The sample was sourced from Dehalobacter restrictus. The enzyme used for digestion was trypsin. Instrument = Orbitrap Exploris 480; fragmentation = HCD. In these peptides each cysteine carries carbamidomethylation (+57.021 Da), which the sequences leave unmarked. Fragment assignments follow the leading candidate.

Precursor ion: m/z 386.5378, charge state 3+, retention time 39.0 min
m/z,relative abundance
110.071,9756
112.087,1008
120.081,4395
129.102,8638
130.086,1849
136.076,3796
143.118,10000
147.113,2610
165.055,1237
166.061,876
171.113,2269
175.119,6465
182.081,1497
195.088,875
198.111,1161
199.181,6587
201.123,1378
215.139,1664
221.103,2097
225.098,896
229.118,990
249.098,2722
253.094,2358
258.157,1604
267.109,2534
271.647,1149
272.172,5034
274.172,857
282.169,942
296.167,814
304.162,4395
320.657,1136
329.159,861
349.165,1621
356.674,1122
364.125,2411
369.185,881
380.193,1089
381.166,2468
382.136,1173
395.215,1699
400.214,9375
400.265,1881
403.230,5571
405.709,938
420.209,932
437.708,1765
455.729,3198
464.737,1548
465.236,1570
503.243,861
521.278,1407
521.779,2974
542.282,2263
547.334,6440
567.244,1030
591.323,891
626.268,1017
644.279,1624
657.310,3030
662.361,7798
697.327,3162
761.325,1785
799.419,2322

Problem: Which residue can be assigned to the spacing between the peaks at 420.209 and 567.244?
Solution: The residue matching the gap of 147.035 is methionine (M) with oxidation, residue mass 147.035.

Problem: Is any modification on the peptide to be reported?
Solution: Yes, namely oxidation on M7.

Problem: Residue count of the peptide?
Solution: It contains 11 residues.

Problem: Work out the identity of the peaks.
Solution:
143.118	a2+
110.071	immonium H
129.102	y1-H2O+
697.327	y7-CH4SO+
147.113	y1+
381.166	y7++
171.113	b2+
130.086	y1-NH3+
761.325	y7+
437.708	y8++
349.165	y7-CH4SO++
567.244	y5+
405.709	y8-CH4SO++
420.209	y4+
503.243	y5-CH4SO+

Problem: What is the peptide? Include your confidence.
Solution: AVLLGHM[Oxidation]SADK
Estimated confidence: 0.99
Close rivals: none close
Another precursor seems to contribute: IIEHDFKPR (3+, m/z 385.55): y1+ 175.119, y2+ 272.172, y3+ 400.265, y4+ 547.334, y5+ 662.361, y6+ 799.419